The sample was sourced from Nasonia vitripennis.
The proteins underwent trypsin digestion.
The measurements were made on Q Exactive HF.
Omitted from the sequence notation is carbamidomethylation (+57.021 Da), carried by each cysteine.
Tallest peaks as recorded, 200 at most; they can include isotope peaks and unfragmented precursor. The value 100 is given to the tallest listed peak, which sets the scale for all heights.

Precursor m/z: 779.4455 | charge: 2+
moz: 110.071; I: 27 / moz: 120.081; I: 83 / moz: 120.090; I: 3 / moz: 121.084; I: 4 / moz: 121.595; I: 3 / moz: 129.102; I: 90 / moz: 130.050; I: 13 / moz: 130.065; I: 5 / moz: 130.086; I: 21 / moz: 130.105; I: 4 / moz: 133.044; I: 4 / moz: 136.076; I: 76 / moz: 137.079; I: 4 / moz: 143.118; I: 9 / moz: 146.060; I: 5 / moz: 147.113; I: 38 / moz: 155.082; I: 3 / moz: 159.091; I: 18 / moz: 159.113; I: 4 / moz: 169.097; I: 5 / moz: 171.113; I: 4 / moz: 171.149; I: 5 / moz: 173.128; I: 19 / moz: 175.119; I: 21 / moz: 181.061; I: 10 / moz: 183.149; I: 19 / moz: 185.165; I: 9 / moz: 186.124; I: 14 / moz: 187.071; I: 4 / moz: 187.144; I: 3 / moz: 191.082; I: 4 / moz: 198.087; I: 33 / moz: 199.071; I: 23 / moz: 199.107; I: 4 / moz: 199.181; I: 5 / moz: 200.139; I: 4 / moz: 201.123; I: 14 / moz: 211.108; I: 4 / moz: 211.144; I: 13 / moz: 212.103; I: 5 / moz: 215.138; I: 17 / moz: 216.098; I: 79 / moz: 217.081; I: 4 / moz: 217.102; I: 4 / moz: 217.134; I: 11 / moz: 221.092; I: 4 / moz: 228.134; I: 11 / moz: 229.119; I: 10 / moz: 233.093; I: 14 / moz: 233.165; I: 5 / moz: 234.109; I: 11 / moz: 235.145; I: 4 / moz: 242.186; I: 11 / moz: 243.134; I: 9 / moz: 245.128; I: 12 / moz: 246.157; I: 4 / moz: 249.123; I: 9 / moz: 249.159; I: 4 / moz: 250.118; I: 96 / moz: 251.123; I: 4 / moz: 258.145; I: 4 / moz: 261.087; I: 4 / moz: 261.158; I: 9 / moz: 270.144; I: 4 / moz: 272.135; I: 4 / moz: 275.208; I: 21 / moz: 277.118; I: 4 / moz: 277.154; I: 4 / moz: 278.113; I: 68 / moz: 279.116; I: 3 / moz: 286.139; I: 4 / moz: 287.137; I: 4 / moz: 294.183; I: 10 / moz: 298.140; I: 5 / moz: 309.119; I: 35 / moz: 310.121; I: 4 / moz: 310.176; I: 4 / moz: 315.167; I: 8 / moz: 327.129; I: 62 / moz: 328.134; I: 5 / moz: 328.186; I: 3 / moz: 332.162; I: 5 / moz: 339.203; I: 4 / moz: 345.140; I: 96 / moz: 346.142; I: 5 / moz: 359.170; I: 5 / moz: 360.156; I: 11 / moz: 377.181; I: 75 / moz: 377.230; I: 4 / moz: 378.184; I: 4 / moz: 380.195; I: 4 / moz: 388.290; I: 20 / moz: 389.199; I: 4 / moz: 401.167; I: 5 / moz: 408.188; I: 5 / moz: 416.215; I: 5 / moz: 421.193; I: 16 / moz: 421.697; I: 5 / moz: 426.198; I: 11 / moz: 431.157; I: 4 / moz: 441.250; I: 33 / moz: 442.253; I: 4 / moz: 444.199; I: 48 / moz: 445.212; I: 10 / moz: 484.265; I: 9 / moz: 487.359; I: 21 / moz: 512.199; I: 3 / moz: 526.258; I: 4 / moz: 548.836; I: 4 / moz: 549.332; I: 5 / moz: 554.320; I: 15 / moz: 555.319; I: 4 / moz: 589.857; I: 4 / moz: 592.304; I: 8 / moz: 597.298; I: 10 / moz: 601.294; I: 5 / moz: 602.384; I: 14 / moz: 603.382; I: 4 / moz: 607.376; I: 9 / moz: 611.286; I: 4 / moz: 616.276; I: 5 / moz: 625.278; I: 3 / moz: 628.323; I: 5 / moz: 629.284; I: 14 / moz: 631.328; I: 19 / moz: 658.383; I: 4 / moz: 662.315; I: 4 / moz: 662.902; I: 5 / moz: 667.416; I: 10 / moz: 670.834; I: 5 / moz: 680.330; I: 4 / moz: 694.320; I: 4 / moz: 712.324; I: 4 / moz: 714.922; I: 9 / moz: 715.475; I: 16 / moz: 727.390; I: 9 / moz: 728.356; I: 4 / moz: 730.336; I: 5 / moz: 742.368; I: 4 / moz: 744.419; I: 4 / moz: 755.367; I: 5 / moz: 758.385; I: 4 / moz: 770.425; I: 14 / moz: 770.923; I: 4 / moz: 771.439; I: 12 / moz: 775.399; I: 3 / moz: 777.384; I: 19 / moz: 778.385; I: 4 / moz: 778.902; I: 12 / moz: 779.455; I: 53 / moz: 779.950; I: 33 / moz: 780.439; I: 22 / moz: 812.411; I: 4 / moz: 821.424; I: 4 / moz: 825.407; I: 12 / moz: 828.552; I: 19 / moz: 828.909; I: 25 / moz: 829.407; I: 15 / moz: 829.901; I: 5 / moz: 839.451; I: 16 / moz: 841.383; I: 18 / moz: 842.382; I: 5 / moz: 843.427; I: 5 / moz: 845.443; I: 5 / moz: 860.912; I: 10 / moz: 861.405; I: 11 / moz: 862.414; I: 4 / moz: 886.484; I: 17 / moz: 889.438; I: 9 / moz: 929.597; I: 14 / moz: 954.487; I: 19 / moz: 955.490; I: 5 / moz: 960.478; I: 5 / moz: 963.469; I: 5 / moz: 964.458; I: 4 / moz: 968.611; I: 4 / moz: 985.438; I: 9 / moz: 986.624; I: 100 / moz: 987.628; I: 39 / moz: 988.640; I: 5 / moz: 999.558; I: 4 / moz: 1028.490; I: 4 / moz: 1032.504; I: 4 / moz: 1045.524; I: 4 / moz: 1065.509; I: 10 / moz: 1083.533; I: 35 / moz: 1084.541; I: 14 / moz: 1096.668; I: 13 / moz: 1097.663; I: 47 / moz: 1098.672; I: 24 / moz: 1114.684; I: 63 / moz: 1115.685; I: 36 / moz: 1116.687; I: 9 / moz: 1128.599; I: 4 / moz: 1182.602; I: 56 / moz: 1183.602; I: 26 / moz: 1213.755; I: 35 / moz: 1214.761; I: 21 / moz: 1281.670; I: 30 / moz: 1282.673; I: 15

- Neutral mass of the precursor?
  Subtract 1.00728 from the m/z and multiply the result by 2: 1556.876 Da.

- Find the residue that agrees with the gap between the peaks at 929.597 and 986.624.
  That is a gap of 57.027, so it matches glycine (G) (residue mass 57.021).

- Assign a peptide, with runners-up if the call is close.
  {"(ac)-SSQVQGTLLDVLKK": "secure, 99%"}

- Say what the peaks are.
  147.11: y1
275.21: y2
388.29: y3
487.36: y4
602.38: y5
715.48: y6
828.55: y7
929.60: y8
986.62: y9
1114.68: y10
1213.76: y11
607.38: y11²⁺
714.92: y13²⁺
130.05: b1
217.08: b2
345.14: b3
629.28: b6
730.34: b7
843.43: b8
129.10: y1-H2O
130.09: y1-NH3
968.61: y9-H2O
1096.67: y10-H2O
1097.66: y10-NH3
548.84: y10-H2O²⁺
549.33: y10-NH3²⁺
662.90: y12-NH3²⁺
199.07: b2-H2O
327.13: b3-H2O
426.20: b4-H2O
611.29: b6-H2O
712.32: b7-H2O
825.41: b8-H2O
601.29: a6
287.14: QGT internal
315.17: SQV internal
328.19: LDV internal
328.13: b3-H2O+i
346.14: b3+i
603.38: y5+i
987.63: y9+i
988.64: y9+2i
1098.67: y10-NH3+i
1115.69: y10+i
1116.69: y10+2i
1214.76: y11+i
Probably mixed in: NYVVEDGDIIFFK (2+, m/z 779.89): b2 278.11, y2 294.18, b3 377.18, y3 441.25, y5 667.42, y8 954.49, y9 1083.53, y10 1182.60, y11 1281.67